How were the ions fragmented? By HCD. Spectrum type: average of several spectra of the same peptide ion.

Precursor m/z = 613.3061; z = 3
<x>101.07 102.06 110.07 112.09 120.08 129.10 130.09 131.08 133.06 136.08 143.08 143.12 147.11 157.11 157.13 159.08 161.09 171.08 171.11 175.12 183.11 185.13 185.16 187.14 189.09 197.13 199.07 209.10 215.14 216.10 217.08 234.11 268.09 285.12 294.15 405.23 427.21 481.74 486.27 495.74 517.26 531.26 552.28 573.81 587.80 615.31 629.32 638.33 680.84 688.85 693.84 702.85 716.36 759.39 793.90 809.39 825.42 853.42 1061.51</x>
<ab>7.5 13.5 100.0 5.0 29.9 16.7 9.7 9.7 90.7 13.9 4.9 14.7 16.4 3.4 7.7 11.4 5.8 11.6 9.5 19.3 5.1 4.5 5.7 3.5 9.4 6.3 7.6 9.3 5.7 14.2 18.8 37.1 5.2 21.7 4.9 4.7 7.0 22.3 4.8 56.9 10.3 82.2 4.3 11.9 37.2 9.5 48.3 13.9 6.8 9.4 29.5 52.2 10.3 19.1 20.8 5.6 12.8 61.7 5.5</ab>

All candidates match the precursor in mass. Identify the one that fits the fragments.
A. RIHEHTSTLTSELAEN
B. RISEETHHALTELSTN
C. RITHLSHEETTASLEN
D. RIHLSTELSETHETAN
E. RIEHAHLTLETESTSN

Best fit: B
Matches (b and y ions) = 4 for A, 14 for B, 4 for C, 4 for D and 3 for E.

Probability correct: 0.99
Assignments: y1 +N 133.06, y2 +T 234.11, b4 486.27, b5 +E 615.31, b6 +T 716.36, b7 +H 853.42, b7^2 427.21, b8^2 +H 495.74, b9 +A 1061.51, b9^2 531.26, b10^2 +L 587.80, b11^2 +T 638.33, b12^2 +E 702.85, b13^2 +L 759.39, y2-H2O 216.10, y2-NH3 217.08, b11-H2O^2 629.32, b12-H2O^2 693.84, b14-H2O^2 793.90, a7 825.42, internal-AL-CO 157.13, internal-ST-CO 161.09, internal-ST-H2O 171.08, internal-AL 185.13, internal-LT-CO 187.14, internal-ST 189.09, internal-LT-H2O 197.13, internal-HA 209.10, internal-LT 215.14, imm. E 102.06, imm. H 110.07, imm. R-NH3 112.09